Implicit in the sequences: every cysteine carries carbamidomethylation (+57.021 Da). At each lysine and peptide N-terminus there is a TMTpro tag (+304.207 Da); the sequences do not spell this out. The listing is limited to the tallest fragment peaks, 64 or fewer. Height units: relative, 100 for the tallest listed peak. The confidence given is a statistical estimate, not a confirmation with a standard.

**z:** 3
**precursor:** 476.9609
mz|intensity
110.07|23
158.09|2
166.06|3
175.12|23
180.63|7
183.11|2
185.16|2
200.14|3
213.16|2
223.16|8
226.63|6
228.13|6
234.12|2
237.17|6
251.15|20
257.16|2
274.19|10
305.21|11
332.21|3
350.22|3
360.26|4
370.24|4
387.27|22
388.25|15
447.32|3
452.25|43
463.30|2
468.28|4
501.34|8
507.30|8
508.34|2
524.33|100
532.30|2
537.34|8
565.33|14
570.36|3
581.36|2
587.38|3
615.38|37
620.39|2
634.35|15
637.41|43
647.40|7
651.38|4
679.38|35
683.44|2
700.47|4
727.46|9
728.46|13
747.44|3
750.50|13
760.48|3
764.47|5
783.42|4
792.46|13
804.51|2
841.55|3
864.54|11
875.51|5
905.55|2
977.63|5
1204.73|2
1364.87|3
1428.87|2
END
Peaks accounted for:
* 110.07 = immonium H
* 158.09 = y(1)-17
* 175.12 = y(1)
* 185.16 = int(LV-28)
* 200.14 = int(IN-28)
* 213.16 = int(LV)
* 223.16 = int(IH-28)
* 228.13 = int(IN)
* 251.15 = int(IH)
* 257.16 = y(2)-17
* 274.19 = y(2)
* 305.21 = whole tag
* 350.22 = int(HLV)
* 370.24 = y(3)-17
* 387.27 = y(3)
* 452.25 = b(1)
* 463.30 = int(IHLV)
* 501.34 = b(2)-64
* 507.30 = y(4)-17
* 524.33 = y(4)
* 537.34 = a(2)
* 565.33 = b(2)
* 615.38 = b(3)-64
* 620.39 = y(5)-17
* 637.41 = y(5)
* 651.38 = a(3)
* 679.38 = b(3)
* 728.46 = b(4)-64
* 750.50 = y(6)
* 764.47 = a(4)
* 792.46 = b(4)
* 841.55 = b(5)-64
* 864.54 = y(7)
* 905.55 = b(5)
* 977.63 = y(8)
* 1428.87 = precursor
First choice: M[+15.9949]INIIHLVR
Reliability: very strong
Alternatives: none close
Modified residues: oxidation on M1
Elemental formula: C58[13C]7H114N16[15N]2O15S
Intensity explained: 80%
Cleavages seen: 8 of 8
Protein's organism: Python bivittatus
Observed mass: 1427.861 Da
Order taken from the database: none

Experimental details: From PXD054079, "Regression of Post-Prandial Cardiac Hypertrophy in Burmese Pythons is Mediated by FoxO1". Taxon: Python bivittatus. Experimental condition: material: heart ventricle tissue; mixed: pooled feeding timepoints (TMT multiplex). For digestion, trypsin was used. Which instrument? Q Exactive HF-X. Fragments with a clear isotope pattern were recalculated as singly charged ions.